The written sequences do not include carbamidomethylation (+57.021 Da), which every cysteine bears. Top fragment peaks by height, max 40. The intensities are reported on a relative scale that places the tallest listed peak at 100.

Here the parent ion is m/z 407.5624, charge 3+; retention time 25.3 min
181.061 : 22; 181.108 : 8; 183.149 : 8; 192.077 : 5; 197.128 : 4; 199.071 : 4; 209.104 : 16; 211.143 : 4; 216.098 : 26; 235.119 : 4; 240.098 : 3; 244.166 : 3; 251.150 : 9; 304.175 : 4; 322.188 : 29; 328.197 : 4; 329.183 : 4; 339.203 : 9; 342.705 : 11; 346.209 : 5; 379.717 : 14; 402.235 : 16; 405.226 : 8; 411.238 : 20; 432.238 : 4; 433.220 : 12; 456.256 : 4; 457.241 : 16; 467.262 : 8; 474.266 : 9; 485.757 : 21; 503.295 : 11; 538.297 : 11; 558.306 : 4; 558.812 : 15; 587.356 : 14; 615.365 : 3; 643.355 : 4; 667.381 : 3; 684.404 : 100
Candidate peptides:
  SQLAHPIQQAK	secure, 99%
Mods: none
Elemental formula: C53H89N17O16
Calculated mass: 1219.6673 Da
Bond coverage: 7 of 10
From protein: Mitochondrial import inner membrane translocase subunit TIM44 (TIMM44, O43615)
Stretches of unproven order: S1-Q2, Q9-K11
Labelled peaks:
181.108  int AH-CO
183.149  int PI-CO
199.071  b_2-NH3
209.104  int AH
211.143  int PI
216.098  b_2
235.119  int HP
322.188  int LAH
328.197  y_3-H2O
329.183  b_3
339.203  int PIQ
342.705  y_6++
346.209  y_3
411.238  y_7++
456.256  y_4-H2O
457.241  y_4-NH3
467.262  int PIQQ
474.266  y_4
503.295  y_9++
538.297  int PIQQA
558.812  y_10-NH3++
587.356  y_5
667.381  y_6-NH3
684.404  y_6

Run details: Sample origin: Homo sapiens. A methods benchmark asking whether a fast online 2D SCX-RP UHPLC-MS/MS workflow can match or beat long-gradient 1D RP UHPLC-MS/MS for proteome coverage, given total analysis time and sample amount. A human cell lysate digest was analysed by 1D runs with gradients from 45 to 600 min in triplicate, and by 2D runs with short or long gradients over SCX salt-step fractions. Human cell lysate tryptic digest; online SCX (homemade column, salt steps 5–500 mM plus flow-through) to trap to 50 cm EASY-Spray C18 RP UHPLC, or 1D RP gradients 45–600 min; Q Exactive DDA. Sample conditions: run type: fraction series; material: cell lysate tryptic digest; method: 2D SCX-RP UHPLC-MS/MS, short gradients; fraction: SCX 100 mM salt step. The fragments were produced by HCD.